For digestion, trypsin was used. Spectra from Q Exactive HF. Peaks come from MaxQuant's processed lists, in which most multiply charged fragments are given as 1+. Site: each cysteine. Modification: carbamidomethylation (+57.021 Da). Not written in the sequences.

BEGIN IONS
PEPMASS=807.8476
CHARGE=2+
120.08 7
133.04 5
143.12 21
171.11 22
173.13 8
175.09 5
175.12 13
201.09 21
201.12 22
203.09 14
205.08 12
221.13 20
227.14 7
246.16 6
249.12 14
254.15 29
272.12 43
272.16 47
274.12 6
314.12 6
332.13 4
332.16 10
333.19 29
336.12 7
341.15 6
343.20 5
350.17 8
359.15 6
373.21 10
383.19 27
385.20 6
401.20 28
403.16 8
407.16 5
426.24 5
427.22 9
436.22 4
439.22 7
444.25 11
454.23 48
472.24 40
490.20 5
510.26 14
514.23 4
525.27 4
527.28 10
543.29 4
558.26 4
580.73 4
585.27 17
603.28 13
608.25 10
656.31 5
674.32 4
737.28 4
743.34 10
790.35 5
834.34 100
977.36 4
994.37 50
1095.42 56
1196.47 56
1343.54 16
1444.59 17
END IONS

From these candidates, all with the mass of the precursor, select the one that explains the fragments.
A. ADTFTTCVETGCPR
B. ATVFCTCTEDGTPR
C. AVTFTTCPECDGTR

Option C.

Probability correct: 99%
Peak labels:
mz,ion
175.12,y1
333.19,y3
608.25,y5
737.28,y6
834.34,y7
994.37,y8
1095.42,y9
1196.47,y10
1343.54,y11
1444.59,y12
171.11,b2
272.16,b3
254.15,b3-18
143.12,a2
173.13,int. VT-28
201.12,int. VT
221.13,int. TF-28
249.12,int. TF
332.16,int. TFT-18
350.17,int. TFT
120.08,imm(F)
133.04,imm(C(cam))